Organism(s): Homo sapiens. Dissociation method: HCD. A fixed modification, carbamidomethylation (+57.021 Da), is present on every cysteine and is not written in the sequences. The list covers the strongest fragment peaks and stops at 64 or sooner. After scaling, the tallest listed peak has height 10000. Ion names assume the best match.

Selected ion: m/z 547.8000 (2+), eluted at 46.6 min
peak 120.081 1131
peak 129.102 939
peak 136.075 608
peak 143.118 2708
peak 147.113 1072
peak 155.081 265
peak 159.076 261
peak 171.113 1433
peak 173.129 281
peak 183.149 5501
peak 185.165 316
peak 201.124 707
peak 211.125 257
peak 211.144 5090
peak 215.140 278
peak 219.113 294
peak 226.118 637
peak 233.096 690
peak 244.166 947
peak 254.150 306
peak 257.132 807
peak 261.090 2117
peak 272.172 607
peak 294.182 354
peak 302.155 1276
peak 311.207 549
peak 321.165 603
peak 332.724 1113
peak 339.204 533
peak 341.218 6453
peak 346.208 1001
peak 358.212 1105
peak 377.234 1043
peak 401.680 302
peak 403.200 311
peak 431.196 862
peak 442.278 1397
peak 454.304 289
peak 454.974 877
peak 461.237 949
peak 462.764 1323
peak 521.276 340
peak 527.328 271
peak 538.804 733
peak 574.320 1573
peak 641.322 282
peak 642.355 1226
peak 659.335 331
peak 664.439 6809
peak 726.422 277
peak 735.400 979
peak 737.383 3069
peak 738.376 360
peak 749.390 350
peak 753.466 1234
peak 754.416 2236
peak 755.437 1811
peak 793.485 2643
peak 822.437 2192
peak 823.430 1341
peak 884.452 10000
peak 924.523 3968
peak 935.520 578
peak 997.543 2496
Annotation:
mz,ion
147.113,y1 +K
346.208,y3 +AQ
461.237,y4 +D
574.320,y5 +L
737.383,y6 +Y
884.452,y7 +F
997.543,y8 +L
211.144,b2 +PL
358.212,b3 +F
521.276,b4 +Y
749.390,b6 +LD
129.102,y1-H2O
183.149,a2
120.081,immonium F
136.075,immonium Y
Candidate peptides:
1. PLFYLDAQK (confidence 99%)
Monoisotopic mass: 1093.5808 Da
Precursor error: +4.2 ppm
Share of listed intensity explained: 38%
From protein: Long-chain fatty acid transport protein 4 (SLC27A4, Q6P1M0)